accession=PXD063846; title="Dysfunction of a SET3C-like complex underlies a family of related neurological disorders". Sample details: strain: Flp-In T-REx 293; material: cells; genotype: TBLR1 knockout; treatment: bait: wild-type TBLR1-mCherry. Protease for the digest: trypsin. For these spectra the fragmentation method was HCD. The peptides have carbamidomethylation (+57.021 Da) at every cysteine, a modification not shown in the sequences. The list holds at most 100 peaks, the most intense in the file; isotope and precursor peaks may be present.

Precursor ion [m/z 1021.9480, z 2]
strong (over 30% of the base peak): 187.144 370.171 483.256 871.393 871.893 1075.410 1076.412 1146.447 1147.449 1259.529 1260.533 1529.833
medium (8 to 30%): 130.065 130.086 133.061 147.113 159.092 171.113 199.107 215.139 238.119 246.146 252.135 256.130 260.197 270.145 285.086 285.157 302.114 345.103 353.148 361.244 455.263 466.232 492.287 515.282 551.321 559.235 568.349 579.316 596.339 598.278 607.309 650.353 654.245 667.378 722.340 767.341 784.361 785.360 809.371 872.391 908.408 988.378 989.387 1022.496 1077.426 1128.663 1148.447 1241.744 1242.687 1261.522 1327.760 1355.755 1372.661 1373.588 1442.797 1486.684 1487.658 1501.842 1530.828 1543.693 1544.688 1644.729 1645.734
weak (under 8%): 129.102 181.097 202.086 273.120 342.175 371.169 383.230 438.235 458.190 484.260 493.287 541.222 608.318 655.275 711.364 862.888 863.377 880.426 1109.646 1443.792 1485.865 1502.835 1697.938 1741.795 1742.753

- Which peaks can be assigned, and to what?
  147.113: y1+, 260.197: y2+, 361.244: y3+, 492.287: y4+, 607.309: y5+, 722.340: y6+, 809.371: y7+, 1644.729: y15+, 1741.795: y16+, 871.393: y16++, 302.114: b2+, 129.102: y1-H2O+, 130.086: y1-NH3+, 862.888: y16-NH3++, 371.169: a3+, 159.092: immonium W, 493.287: y4+ 13C, 608.318: y5+ 13C, 871.893: y16++ 13C, 872.391: y16++ 13C2, 1645.734: y15+ 13C

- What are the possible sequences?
  WDPSGM[Oxidation]LLASCSDDMTLK 99%

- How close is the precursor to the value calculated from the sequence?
  Taking 1021.9470 as the calculated m/z, the error equals +1.0 ppm.